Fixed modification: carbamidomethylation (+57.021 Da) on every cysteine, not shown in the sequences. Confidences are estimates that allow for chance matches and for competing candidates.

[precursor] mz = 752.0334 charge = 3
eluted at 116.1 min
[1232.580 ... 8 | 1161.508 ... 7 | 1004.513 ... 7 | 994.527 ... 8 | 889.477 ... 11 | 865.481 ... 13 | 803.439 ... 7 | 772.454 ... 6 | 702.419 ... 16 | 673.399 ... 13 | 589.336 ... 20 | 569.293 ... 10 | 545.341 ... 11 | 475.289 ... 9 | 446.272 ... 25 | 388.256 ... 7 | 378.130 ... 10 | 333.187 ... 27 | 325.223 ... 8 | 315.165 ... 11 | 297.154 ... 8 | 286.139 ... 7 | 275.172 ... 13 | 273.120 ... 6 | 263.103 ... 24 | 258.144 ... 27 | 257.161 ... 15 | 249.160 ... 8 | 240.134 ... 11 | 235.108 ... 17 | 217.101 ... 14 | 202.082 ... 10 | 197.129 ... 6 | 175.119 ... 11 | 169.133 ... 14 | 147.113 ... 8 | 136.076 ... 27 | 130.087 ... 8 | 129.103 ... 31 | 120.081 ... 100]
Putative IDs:
#1 FDDTNPVKEDVEYINSIQK: 0.99
Mods: none; Monoisotopic mass: 2253.0801 Da; Precursor mass error: -0.8 ppm; Backbone bonds with an ion: 11 of 18; From protein: Glutamine--tRNA ligase (glnS, B4EV71); Position in protein: 66-84; Measured neutral mass: 2253.078 Da; Order not fixed by the main ion series: F1-D2, T4-D10
Peak assignments:
imm F: 120.081
y1-H2O: 129.103
y1-NH3: 130.087
imm Y: 136.076
y1: 147.113
int(PV-CO): 169.133
int(PV): 197.129
int(NS): 202.082
a2: 235.108
y2-H2O: 257.161
y2-NH3: 258.144
b2: 263.103
y2: 275.172
int(INS-H2O): 297.154
int(INS): 315.165
int(PVK): 325.223
b3: 378.130
y3: 388.256
y4: 475.289
int(PVKED): 569.293
y5: 589.336
y6: 702.419
y7: 865.481
y8: 994.527
b10: 1161.508
Probable co-eluting peptide: FDSNACVLLNNNSEQVIGTR [z=3] - y1 175.119, y3 333.187, y4 446.272, y5 545.341, y6 673.399, y8 889.477

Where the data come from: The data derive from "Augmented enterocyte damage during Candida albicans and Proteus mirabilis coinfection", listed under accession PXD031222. Organisms in this study: Candida albicans and Proteus mirabilis HI4320. Conditions of this sample: strain: HI4320; medium: KBM cell culture medium; treatment: none (unconditioned medium); time: 5 h. The protease used was trypsin. Instrument for these spectra: Q Exactive HF.